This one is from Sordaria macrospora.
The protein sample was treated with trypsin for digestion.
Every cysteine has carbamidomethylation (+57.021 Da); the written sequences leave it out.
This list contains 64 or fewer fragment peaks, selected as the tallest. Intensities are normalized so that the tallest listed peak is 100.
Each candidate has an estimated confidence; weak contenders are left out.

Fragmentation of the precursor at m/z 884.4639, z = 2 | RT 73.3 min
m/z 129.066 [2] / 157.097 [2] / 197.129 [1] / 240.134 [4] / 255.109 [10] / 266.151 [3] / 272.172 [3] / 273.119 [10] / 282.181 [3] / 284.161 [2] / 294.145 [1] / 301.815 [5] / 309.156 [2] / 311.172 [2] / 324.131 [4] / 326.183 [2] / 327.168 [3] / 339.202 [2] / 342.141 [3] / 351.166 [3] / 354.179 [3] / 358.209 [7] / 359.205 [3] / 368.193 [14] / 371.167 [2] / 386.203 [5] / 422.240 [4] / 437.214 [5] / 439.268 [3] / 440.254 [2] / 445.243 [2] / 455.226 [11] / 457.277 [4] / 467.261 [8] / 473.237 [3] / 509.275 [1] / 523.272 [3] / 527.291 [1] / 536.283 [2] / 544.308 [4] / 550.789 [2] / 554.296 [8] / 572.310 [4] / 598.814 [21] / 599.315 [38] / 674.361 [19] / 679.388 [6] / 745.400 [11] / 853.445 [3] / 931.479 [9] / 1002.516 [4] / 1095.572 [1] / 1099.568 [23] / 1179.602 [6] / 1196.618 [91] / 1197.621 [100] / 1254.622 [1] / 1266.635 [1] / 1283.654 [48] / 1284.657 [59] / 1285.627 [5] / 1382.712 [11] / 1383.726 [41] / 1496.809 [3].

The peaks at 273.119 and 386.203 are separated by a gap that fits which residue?
Peak-to-peak difference 113.084; matches leucine or isoleucine (L/I), residue mass 113.084.

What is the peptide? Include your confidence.
GAGSIVSPPAWAPAFSPR
Confidence in the match: near certain, 99%

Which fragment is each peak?
| m/z | ion |
|---|---|
| 1197.62 | y11 M+1 |
| 1196.62 | y11 |
| 1284.66 | y12 M+1 |
| 1283.65 | y12 |
| 1099.57 | y10 |
| 598.81 | y11(2+) |
| 674.36 | y6 |
| 368.19 | b5-H2O |
| 745.40 | y7 |
| 1382.71 | y13 |
| 255.11 | b4-H2O |
| 273.12 | b4 |
| 931.48 | y8 |
| 554.30 | b7-H2O |
| 467.26 | b6-H2O |
| 358.21 | a5 |
| 1179.60 | y11-NH3 |
| 386.20 | b5 |
| 1002.52 | y9 |
| 240.13 | internal APA |
| 272.17 | y2 |
| 266.15 | internal PPA |
| 359.21 | y3 |
| 284.16 | internal VSP |
| 129.07 | b2 |
| 1266.64 | y12-NH3 |

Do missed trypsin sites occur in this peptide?
Zero missed sites.

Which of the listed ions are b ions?
b2, b4 and b5.